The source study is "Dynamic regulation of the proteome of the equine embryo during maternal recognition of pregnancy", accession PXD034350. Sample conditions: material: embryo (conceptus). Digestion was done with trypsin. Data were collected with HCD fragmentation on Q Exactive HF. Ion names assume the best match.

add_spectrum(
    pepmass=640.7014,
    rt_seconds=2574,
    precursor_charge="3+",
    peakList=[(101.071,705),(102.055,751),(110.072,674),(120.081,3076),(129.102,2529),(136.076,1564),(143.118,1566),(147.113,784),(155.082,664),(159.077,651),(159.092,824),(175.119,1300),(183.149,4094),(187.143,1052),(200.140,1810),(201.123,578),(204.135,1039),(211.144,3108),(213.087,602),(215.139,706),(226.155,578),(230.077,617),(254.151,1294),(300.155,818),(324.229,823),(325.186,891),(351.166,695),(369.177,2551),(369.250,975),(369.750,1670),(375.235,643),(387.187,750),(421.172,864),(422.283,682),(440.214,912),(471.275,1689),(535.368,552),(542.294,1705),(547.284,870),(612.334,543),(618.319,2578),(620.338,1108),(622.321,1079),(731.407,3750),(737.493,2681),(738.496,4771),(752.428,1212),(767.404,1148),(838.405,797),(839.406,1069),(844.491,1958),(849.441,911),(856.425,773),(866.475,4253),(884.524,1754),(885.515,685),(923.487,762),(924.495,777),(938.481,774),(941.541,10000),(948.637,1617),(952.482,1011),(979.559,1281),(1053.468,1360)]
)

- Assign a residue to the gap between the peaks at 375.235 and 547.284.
  Delta = 172.049; match: aspartate (D) with carbamidomethylation (residue mass 172.048).

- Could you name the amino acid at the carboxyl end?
  Arginine, i.e. R.

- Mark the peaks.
  y1 +R	175.119
y3 +VT	375.235
y4 +D[+57.0215]	547.284
y5 +A	618.319
y6 +L	731.407
y7 +L	844.491
y8 +P	941.541
y8(2+)	471.275
b6	542.294
b8 +PL	752.428
b9 +N	866.475
b10 +I	979.559
b7-NH3	622.321
b9-NH3	849.441
internal-IPL	324.229
internal-PLN	325.186
Imm-E	102.055

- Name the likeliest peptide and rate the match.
  KEGGLGPLNIPLLAD[+57.0215]VTR 0.90

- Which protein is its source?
  Peroxiredoxin-2 (PRDX2, F7BFT1), residues 92 to 109.

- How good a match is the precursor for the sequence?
  Against the calculated m/z of 640.7019, the error is -0.9 ppm.

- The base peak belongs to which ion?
  The ion observed at m/z 941.541 is y8. It represents the last 8 residues (PLLADVTR), charge 1+.

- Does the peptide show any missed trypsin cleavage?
  1 skipped, after K1.